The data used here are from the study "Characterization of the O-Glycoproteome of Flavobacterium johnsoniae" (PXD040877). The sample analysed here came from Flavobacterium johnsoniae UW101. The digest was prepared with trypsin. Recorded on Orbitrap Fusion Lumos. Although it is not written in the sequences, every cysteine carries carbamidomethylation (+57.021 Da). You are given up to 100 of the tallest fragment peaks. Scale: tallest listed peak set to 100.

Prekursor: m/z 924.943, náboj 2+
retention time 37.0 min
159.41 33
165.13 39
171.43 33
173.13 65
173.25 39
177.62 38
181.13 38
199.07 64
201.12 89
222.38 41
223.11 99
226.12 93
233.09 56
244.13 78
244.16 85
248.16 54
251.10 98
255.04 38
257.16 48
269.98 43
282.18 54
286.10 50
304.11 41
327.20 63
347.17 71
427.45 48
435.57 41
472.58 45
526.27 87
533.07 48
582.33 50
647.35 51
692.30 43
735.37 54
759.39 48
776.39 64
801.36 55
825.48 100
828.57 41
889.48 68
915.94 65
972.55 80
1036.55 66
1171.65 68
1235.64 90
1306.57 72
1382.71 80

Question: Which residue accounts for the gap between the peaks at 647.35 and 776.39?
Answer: The gap equals 129.04 and corresponds to glutamate (E), which has a residue mass of 129.04.

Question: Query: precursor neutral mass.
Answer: Computed: 1847.871 Da. Method: (m/z − 1.00728) × 2.

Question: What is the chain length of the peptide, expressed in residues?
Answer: Its length is 15 residues.

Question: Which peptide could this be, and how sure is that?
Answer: YSESFAQFLEQKM(ox)PK (confident, 99%)

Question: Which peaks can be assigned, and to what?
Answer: [(825.48, "y7-CH4SO"), (223.11, "a2"), (251.10, "b2"), (1235.64, "y10"), (244.16, "y2"), (972.55, "y8-CH4SO"), (1382.71, "y11"), (347.17, "int(FAQ)"), (889.48, "y7"), (1171.65, "y10-CH4SO"), (1036.55, "y8"), (915.94, "precursor-H2O++"), (776.39, "y6"), (327.20, "y3-CH4SO"), (233.09, "b2-H2O"), (735.37, "y12++"), (647.35, "y5"), (286.10, "int(SES-H2O)"), (304.11, "int(SES)")]

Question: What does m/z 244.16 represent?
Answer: The ion y2 gives the peak at m/z 244.16; it corresponds to the last 2 residues (PK), charge 1+.

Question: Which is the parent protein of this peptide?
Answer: Sodium/hydrogen exchanger (Fjoh_5016, A5F9V8), residues 390 to 404.

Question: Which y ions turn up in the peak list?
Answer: y2, y5, y6, y7, y8, y10, y11 and y12.

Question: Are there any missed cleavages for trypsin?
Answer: 1, after K12.